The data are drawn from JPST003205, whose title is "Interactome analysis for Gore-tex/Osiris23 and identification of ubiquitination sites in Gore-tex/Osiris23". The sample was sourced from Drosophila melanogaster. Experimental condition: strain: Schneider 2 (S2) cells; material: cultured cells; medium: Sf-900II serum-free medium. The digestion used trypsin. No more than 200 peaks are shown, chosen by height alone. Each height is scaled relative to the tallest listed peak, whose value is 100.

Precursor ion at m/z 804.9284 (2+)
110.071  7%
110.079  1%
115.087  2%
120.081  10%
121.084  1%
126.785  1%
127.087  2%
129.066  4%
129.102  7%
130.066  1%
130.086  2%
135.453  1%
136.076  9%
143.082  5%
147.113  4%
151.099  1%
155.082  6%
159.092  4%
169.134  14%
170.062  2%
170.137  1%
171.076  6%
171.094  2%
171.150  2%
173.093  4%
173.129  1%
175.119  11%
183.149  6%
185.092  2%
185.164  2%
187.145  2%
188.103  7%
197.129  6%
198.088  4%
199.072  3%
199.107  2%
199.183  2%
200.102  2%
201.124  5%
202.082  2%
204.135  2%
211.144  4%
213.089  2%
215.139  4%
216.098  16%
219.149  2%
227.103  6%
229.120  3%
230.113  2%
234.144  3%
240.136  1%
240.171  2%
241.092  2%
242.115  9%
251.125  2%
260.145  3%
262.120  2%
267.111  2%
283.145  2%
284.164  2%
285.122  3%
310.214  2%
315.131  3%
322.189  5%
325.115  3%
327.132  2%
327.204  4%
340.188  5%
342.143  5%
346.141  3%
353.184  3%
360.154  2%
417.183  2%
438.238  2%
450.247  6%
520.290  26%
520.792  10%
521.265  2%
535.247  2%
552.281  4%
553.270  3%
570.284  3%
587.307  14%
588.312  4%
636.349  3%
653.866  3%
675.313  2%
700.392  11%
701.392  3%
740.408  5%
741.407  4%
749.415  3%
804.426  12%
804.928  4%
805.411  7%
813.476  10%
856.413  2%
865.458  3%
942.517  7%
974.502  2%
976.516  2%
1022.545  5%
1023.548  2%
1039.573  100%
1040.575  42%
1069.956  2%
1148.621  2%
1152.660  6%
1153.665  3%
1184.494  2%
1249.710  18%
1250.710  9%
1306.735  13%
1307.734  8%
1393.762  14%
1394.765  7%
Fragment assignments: 175.12 is y1+ +R, 322.19 is y2+ +F, 450.25 is y3+ +Q, 587.31 is y4+ +H, 700.39 is y5+ +I, 813.48 is y6+ +I, 942.52 is y7+ +E, 1039.57 is y8+ +P, 520.29 is y8++, 1152.66 is y9+ +L, 1249.71 is y10+ +P, 1306.74 is y11+ +G, 653.87 is y11++, 1393.76 is y12+ +S, 216.10 is b2+ +NT, 360.15 is b4+ +SG, 198.09 is b2-H2O+, 199.07 is b2-NH3+, 285.12 is b3-H2O+, 342.14 is b4-H2O+, 552.28 is b6-H2O+, 188.10 is a2+, 804.93 is p++, 127.09 is int. GP-CO, 155.08 is int. GP, 183.15 is int. PL-CO, 199.11 is int. PE-CO, 211.14 is int. PL, 227.10 is int. PE, 242.12 is int. SGP, 340.19 is int. LPE, 110.07 is imm. H, 120.08 is imm. F, 121.08 is imm. F isotope, 520.79 is y8++ isotope, 588.31 is y4+ isotope, 701.39 is y5+ isotope, 1040.58 is y8+ isotope, 1153.67 is y9+ isotope, 1250.71 is y10+ isotope, 1307.73 is y11+ isotope, 1394.77 is y12+ isotope
First choice: NTSGPLPEIIHQFR (prob. 99%)
Modified residues: none
Elemental formula: C72H113N21O21
Precursor error: +0.2 ppm
Intensity explained: 66%
Backbone bonds with an ion: 12 of 13
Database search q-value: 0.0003
Source protein: Dolichyl-diphosphooligosaccharide--protein glycosyltransferase subunit 2 (OstDelta, Q7K110)
Protein positions: 517-530
Species: Drosophila melanogaster